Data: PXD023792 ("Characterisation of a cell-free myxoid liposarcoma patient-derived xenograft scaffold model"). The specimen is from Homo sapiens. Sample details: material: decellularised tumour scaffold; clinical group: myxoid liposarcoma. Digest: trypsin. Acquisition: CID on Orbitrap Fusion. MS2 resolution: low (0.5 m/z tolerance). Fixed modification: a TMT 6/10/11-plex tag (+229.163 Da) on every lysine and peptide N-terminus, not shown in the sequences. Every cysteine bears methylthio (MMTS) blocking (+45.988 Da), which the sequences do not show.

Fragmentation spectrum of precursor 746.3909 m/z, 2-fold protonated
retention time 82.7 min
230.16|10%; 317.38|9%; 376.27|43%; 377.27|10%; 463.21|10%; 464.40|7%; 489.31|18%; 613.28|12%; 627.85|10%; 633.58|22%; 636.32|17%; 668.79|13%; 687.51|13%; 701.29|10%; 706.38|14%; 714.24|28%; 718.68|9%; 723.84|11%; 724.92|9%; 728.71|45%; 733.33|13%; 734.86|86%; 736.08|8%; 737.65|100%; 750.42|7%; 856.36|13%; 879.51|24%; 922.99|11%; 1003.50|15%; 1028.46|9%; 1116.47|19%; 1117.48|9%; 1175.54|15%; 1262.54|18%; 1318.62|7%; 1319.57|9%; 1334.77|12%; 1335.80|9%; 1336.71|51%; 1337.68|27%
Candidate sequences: {"SFCENFLK": "firm"}
PTMs: only the fixed ones | Elemental formula: C62[13C]8H108N12[15N]2O17S2 | Monoisotopic mass: 1490.7667 Da | Precursor error: +0.3 ppm | Share of listed intensity explained: 41% | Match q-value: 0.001 | Protein: Ubiquitin carboxyl-terminal hydrolase 24 (USP24, Q9UPU5) | Location: 1200-1207 | Taxon: Homo sapiens | Measured neutral mass: 1490.767 Da
Assigned peaks:
317.38 b1
376.27 y1
377.27 y1 13C
489.31 y2
613.28 b3
636.32 y3
737.65 precursor-H2O^2
750.42 y4
856.36 b5
879.51 y5
1003.50 b6
1028.46 y6
1116.47 b7
1117.48 b7 13C
1175.54 y7